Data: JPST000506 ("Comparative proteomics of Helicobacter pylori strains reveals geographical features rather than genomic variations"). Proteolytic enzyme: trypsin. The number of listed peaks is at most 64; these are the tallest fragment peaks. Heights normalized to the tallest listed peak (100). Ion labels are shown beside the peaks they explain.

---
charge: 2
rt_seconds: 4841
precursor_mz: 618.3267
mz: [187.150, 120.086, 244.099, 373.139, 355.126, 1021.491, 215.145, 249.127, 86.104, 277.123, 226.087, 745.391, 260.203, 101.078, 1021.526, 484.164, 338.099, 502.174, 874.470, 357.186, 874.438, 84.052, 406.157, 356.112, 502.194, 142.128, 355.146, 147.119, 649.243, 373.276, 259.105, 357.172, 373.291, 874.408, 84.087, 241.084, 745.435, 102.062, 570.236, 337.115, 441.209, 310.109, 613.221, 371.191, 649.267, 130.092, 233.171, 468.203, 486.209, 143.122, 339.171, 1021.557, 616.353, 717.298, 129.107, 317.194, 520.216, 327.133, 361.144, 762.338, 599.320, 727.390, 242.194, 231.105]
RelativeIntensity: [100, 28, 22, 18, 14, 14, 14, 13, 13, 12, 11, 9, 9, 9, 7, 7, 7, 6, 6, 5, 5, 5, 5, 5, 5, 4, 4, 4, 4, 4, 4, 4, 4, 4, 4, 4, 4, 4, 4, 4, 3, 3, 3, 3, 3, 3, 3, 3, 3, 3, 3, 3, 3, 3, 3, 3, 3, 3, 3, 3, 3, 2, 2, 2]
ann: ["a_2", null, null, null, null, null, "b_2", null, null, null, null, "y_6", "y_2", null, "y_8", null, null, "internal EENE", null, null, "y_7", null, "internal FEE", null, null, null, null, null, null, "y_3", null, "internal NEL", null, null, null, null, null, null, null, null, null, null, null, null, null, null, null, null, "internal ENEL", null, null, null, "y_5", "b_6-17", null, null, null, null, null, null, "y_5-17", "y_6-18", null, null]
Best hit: TLFEENELLK
Confidence: 0.99
Also possible: none
Modified residues: none
Calculated monoisotopic mass: 1234.6445 Da
Precursor error: -4.6 ppm
Explained intensity: 37%